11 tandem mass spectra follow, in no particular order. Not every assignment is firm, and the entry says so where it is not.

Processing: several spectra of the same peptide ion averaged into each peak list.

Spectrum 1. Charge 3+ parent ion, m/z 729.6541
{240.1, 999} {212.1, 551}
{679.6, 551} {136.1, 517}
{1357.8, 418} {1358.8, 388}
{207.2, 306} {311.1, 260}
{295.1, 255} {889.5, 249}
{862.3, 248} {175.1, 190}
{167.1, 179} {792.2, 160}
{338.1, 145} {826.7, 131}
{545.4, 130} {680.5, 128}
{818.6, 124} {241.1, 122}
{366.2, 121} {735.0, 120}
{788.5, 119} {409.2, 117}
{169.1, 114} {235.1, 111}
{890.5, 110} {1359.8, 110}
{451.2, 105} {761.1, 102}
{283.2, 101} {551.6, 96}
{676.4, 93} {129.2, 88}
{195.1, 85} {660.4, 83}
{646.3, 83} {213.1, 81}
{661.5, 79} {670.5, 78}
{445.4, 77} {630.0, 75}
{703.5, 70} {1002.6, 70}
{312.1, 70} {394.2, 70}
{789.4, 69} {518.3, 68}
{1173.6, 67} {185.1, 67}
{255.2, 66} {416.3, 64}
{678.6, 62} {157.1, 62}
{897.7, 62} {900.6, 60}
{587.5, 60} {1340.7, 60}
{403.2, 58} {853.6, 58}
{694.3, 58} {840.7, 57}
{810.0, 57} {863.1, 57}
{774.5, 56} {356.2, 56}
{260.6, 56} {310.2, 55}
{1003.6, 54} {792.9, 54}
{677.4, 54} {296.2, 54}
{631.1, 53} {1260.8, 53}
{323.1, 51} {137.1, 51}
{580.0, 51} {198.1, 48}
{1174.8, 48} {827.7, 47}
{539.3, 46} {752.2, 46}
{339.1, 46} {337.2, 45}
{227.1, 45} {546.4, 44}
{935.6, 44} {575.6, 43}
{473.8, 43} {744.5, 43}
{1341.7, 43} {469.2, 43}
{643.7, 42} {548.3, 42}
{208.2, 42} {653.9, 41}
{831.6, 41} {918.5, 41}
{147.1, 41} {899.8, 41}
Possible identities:
* GS(ph)AAAS(ph)PQPSGNLTQDELKR (99%)
Peak assignments: y1 (175.1); b3-H3PO4 (198.1); b2-H2O (207.2); y3 (416.3); y4 (545.4); y4 isotope (546.4); y10^2+ (587.5); y5 (660.4); y12^2+ (679.6); y6 (788.5); y6 isotope (789.4); y14^2+ (792.2); y15-H3PO4^2+ (826.7); y16-H3PO4^2+ (862.3); y7 (889.5); y7 isotope (890.5); y17-H3PO4^2+ (897.7); y8 (1002.6); y8 isotope (1003.6); y10 (1173.6); y10 isotope (1174.8); y11 (1260.8); y12-NH3 (1340.7); y12-NH3 isotope (1341.7); y12 (1357.8); y12 isotope (1358.8)

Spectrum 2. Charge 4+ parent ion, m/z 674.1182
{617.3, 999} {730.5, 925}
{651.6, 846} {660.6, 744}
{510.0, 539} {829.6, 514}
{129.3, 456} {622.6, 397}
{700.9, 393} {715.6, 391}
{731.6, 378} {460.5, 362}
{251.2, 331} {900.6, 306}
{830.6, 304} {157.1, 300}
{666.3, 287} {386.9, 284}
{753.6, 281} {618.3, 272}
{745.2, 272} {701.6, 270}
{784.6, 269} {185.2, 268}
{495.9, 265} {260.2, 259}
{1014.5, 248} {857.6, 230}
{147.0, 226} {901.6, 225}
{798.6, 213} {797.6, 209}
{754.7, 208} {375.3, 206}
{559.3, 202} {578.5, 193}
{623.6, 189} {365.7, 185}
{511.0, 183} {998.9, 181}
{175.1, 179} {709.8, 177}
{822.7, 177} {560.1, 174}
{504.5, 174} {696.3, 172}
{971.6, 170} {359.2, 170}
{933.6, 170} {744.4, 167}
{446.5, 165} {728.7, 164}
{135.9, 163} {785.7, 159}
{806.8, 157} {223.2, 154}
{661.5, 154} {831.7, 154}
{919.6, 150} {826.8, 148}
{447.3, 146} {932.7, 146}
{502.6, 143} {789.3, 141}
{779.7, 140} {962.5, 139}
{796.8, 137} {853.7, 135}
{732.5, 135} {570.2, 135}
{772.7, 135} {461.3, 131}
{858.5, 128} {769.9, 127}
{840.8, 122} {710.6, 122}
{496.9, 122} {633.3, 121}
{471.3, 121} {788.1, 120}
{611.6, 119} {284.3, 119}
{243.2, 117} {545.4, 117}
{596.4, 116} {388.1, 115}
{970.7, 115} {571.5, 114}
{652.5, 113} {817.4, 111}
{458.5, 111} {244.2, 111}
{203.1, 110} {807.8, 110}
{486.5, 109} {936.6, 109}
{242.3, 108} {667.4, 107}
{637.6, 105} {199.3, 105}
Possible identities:
* HLTLLHGFVVDSVSSSNAVLLEDLK (99%)
Peak assignments: a2 (223.2); y2-NH3 (243.2); b2 (251.2); y2 (260.2); y3 (375.3); b7^2+ (386.9); b8^2+ (460.5); y4 (504.5); b9^2+ (510.0); b5 (578.5); b11^2+ or y5 (617.3); b18^3+ (622.6); b12-H2O^2+ (651.6); b12^2+ (660.6); b6 (715.6); y6 (730.5); b14^2+ (753.6); y7 (829.6); y7 isotope (830.6); b16^2+ (840.8); y8 (900.6); b8 (919.6)

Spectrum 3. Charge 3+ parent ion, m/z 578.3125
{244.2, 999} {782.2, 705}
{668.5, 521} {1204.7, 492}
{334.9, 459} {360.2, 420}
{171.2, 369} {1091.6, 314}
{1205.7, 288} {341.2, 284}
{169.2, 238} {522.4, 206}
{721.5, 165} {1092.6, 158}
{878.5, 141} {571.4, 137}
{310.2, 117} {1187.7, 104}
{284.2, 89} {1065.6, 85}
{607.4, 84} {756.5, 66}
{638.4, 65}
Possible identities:
* GLGLEHLNGSSPVIPDK (90%)
Peak assignments: b2 (171.2); y2-H2O (244.2); y6^2+ (334.9); b4 (341.2); y5 (571.4); b6 (607.4); y6 (668.5); y15^2+ (782.2); b11 (1065.6)

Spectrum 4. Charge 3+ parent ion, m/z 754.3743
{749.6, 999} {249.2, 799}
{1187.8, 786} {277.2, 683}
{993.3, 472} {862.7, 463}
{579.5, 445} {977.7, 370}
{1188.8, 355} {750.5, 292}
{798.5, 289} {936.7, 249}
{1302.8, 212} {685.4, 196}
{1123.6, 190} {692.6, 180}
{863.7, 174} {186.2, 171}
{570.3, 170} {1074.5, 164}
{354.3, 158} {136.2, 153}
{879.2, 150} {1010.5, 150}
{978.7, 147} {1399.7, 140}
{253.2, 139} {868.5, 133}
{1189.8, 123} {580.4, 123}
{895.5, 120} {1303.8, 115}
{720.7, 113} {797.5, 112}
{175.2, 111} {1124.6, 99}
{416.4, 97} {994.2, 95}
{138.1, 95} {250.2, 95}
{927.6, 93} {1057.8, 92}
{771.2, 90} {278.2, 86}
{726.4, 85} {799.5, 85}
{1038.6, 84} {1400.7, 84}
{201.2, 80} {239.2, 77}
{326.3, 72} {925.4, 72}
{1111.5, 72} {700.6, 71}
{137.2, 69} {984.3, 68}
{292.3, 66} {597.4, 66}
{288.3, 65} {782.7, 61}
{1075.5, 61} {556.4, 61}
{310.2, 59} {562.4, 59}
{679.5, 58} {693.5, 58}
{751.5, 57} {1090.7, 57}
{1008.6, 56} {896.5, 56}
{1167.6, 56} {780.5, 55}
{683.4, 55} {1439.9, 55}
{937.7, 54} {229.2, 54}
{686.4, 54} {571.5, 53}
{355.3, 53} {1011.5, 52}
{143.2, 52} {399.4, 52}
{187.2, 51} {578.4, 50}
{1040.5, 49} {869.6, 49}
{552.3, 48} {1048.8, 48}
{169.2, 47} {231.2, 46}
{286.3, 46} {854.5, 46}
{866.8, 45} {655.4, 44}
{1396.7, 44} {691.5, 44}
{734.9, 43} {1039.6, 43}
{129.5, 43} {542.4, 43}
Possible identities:
* FEIDSETHDPLDIGIYQIR (99%)
Peak assignments: immonium Y (136.2); y1 (175.2); a2 (249.2); b4^2+ (253.2); b2 (277.2); y2 (288.3); y3-NH3 (399.4); y3 (416.4); y4-NH3 (562.4); y4 (579.5); y4 isotope (580.4); y5 (692.6); y5 isotope (693.5); b12^2+ (700.6); y12^2+ (720.7); y6 (749.6); y6 isotope (750.5); y13^2+ (771.2); y7 (862.7); y7 isotope (863.7); y15^2+ (879.2); y16-H2O^2+ (927.6); y16^2+ (936.7); y8 (977.7); y8 isotope (978.7); y17^2+ (993.3); y18^2+ (1057.8); b9 (1074.5); b9 isotope (1075.5); y9 (1090.7); y10 (1187.8); y10 isotope (1188.8); y11 (1302.8); y11 isotope (1303.8); b12 (1399.7); b12 isotope (1400.7); y12 (1439.9)

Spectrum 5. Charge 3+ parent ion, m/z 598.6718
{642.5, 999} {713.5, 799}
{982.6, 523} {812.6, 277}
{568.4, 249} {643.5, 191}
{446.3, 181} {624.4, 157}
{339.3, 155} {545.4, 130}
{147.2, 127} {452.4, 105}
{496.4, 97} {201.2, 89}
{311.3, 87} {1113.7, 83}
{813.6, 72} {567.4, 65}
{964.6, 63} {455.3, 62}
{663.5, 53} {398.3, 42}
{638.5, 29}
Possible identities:
* KTPAGLLGDEVAPVEGLK (99%)
Peak assignments: y1 (147.2); b4 (398.3); y4 (446.3); b5 (455.3); y5 (545.4); b6 (568.4); y6-H2O (624.4); y6 (642.5); y6 isotope (643.5); b7-H2O (663.5); y7 (713.5); y8 (812.6); y8 isotope (813.6); b10-H2O (964.6); b10 (982.6); y11 (1113.7)

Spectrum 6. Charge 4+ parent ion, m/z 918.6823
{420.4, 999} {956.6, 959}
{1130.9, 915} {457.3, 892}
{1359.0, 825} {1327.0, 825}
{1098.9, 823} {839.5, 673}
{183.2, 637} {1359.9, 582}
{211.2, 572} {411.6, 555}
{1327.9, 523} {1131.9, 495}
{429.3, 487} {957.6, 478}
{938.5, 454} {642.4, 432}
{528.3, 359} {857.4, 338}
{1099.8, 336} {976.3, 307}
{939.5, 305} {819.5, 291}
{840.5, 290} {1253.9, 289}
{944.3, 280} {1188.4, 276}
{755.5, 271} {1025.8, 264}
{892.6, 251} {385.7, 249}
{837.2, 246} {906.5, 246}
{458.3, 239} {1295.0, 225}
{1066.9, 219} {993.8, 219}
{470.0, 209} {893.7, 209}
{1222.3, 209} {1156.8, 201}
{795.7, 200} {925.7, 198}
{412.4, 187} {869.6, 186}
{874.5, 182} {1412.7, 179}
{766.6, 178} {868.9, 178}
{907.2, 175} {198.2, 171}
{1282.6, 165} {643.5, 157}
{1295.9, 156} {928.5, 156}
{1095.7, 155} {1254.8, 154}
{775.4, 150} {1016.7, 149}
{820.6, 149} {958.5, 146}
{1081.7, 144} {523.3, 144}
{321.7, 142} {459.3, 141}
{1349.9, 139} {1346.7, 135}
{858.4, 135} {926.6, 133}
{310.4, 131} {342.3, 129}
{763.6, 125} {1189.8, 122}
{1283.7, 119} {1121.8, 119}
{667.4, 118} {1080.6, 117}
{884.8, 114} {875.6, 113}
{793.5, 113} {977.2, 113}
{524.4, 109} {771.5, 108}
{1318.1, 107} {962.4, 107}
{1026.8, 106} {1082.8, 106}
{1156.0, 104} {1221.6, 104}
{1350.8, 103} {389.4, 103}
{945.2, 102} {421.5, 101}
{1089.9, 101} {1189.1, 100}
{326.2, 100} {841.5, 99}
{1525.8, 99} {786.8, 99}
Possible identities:
* HGSM(ox)VNQSVPLMDPIVTLFGSVHENM(ox)PQAGGSM(ox)R (99%)
Peak assignments: b4 or b8^2+ (429.3); y5 (523.3); b5 (528.3); b6 (642.4); b6 isotope (643.5); b14^2+ (755.5); y15^2+ (795.7); y8 (819.5); y8 isotope (820.6); b8-H2O (839.5); b8-H2O isotope (840.5); b8 (857.4); b8 isotope (858.4); y17^2+ (925.7); a9 (928.5); b9 (956.6); b9 isotope (957.6); y18^2+ (976.3); y19^2+ (1025.8); y10 (1080.6); y21^2+ (1130.9); y22^2+ (1188.4); y23^2+ (1253.9); y12 (1346.7); y25^2+ (1359.0); b13 (1412.7)

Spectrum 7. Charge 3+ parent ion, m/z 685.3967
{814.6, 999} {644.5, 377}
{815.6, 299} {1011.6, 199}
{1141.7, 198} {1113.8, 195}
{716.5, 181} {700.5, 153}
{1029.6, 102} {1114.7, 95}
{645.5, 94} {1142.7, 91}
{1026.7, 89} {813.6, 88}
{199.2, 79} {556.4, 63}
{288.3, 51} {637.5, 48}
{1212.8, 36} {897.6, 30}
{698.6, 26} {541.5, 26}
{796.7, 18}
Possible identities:
* GRGAIPFLESLVVADVAALR (90%)
Peak assignments: y2 (288.3); y6 (644.5); y6 isotope (645.5); y7-NH3 (698.6); y8 (814.6); y8 isotope (815.6); b10-NH3 (1011.6); y10 (1026.7); y11 (1113.8); y11 isotope (1114.7); b11 (1141.7); b11 isotope (1142.7); a12 (1212.8)

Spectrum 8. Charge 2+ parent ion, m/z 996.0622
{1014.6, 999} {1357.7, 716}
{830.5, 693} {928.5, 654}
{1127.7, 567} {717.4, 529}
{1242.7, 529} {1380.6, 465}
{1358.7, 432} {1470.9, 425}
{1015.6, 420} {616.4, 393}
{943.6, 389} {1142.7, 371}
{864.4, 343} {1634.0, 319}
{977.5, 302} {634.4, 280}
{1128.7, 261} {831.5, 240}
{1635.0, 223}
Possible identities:
* KTQYLDDIAILTGATVIR (99%)
Peak assignments: y6 (616.4); b5 (634.4); y7 (717.4); y8 (830.5); y8 isotope (831.5); b7 (864.4); y9 (943.6); b8 (977.5); y10 (1014.6); y10 isotope (1015.6); y11 (1127.7); y11 isotope (1128.7); y12 (1242.7); y13 (1357.7); y13 isotope (1358.7); y14 (1470.9); y15 (1634.0); y15 isotope (1635.0)

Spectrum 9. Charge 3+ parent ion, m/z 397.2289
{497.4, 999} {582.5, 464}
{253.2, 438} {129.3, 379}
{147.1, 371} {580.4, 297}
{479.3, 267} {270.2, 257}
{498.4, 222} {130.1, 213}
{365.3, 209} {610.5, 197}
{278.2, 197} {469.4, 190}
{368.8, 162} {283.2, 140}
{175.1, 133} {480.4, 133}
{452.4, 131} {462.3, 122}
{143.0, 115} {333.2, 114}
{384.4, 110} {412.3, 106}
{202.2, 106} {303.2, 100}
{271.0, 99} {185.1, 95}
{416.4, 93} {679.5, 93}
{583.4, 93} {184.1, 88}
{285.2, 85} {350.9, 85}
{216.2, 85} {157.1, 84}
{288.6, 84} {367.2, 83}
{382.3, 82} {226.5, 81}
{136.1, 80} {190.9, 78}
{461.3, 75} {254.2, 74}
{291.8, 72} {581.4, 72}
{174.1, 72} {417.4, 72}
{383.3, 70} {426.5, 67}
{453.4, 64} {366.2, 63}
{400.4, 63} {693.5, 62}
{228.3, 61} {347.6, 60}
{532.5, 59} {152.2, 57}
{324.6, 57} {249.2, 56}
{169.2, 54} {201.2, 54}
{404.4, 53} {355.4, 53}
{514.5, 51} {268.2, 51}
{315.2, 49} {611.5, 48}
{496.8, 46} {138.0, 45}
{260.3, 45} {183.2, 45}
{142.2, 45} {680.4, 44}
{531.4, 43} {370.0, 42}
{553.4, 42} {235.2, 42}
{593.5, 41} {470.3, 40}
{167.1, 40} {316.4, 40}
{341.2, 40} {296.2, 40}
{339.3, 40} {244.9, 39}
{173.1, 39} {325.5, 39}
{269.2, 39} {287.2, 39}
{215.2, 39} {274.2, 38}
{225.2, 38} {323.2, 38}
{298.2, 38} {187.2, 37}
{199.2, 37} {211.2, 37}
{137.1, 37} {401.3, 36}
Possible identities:
* IRINLTNSMK (99%)
Peak assignments: y1-H2O (129.3); y1 (147.1); b2-NH3 (253.2); b2 (270.2); y2 (278.2); a3 (355.4); y3 (365.3); y3 isotope (366.2); y4-NH3 (462.3); a4 (469.4); y4 (479.3); b4 (497.4); b4 isotope (498.4); y5 (580.4); y5 isotope (581.4); b5 (610.5); b5 isotope (611.5); y6 (693.5)

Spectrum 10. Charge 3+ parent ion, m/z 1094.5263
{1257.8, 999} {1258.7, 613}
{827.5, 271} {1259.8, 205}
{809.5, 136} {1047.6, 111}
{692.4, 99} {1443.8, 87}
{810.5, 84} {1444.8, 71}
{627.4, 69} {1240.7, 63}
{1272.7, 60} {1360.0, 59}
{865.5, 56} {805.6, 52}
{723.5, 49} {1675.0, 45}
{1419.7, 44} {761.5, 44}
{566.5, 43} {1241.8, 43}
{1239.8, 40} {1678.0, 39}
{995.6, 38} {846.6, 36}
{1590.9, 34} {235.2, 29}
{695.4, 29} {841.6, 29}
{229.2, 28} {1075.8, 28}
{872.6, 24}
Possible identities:
* HSNSSNISPGSGFFNASFSVPIQNLMVEASR (90%)
Peak assignments: b6 (627.4); y6 (692.4); b7-NH3 (723.5); y7 (805.6); b8-H2O (809.5); b8 (827.5); b17^2+ (846.6); y9 (1047.6); y11-H2O (1239.8); y11-NH3 (1240.7); y11-NH3 isotope (1241.8); y11 (1257.8); y11 isotope (1258.7); b13 (1272.7); b14 (1419.7); y13 (1443.8); y13 isotope (1444.8); y14 (1590.9); y15 (1678.0)

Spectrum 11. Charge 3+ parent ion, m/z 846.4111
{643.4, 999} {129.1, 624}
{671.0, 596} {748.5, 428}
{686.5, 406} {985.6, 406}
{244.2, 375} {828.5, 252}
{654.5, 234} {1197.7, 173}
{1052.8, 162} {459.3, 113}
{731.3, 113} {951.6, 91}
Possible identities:
* KIEPTGDM(ox)GEHELVVQDPSGSAPK (60%)
Peak assignments: y1-H2O (129.1); y2 (244.2); y5 (459.3); y7 (643.4); b12^2+ (671.0); y10 (985.6); y12 (1197.7)

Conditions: This one is from Zea mays. The fragments were produced by HCD. Fragments were measured at unit resolution, so match them within 0.5 m/z.